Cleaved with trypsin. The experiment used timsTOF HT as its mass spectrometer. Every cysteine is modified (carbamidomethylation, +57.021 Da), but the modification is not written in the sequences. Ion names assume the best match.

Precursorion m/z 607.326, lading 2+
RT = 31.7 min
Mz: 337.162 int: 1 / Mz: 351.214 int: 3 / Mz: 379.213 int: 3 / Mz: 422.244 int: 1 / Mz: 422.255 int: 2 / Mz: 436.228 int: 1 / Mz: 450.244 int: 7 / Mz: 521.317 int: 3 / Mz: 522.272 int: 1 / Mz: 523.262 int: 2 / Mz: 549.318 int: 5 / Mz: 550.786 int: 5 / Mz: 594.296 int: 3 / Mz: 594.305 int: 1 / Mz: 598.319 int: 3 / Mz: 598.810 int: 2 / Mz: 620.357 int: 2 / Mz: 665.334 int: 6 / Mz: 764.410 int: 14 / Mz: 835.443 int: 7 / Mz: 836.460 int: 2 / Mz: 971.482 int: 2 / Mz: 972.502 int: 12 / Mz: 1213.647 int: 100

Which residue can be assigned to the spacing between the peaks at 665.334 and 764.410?
Subtraction gives 99.076, which matches the residue mass of valine (V) (99.068).

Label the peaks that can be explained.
{"523.26": "y4", "594.30": "y5 +A", "665.33": "y6 +A", "764.41": "y7 +V", "835.44": "y8 +A", "972.50": "y9 +H", "522.27": "y10²⁺ +A", "550.79": "y11²⁺ +G", "379.21": "b4", "450.24": "b5 +A", "549.32": "b6 +V", "620.36": "b7 +A", "351.21": "a4", "422.26": "a5", "521.32": "a6", "598.32": "prec-H2O²⁺", "598.81": "prec-NH3²⁺", "1213.65": "prec", "337.16": "internal GAHA"}

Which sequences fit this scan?
LGAHAVAAGYQR
Conf.: very strong, 99%
Alternative assignments: -

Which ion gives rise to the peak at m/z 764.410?
At m/z 764.410: y7, corresponding to the last 7 residues (VAAGYQR), charge 1+.